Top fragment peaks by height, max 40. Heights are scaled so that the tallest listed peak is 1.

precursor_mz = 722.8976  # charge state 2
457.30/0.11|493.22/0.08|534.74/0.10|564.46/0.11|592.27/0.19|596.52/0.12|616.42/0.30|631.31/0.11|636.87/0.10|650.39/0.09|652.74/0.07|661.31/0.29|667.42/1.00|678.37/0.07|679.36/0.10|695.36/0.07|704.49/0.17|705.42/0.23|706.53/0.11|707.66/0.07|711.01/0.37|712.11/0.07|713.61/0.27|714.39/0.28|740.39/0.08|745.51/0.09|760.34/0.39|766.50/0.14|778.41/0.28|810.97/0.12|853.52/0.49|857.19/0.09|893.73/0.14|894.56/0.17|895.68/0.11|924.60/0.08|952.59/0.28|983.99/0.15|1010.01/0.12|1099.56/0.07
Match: FDMVVSVPLPNVK
Posterior probability: 90%
Mods: none; Molecular formula: C67H109N15O18S; Monoisotopic mass: 1443.7796 Da; Error: +0.7 ppm; Matched intensity: 47%; Bonds covered: 5 of 12; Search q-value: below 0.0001; Measured neutral mass: 1443.781 Da
Peak labels: y4 = 457.30; b4 = 493.22; b5 = 592.27; y6-NH3 = 650.39; b6-H2O = 661.31; y6 = 667.42; b6 = 679.36; b7-H2O = 760.34; y7 = 766.50; b7 = 778.41; y8 = 853.52; y9 = 952.59

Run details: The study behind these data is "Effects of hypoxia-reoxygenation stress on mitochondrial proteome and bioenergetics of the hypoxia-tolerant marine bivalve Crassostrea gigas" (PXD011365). Sample species: Magallana gigas. enzyme=trypsin. The fragment scans are low resolution (about ±0.5 m/z).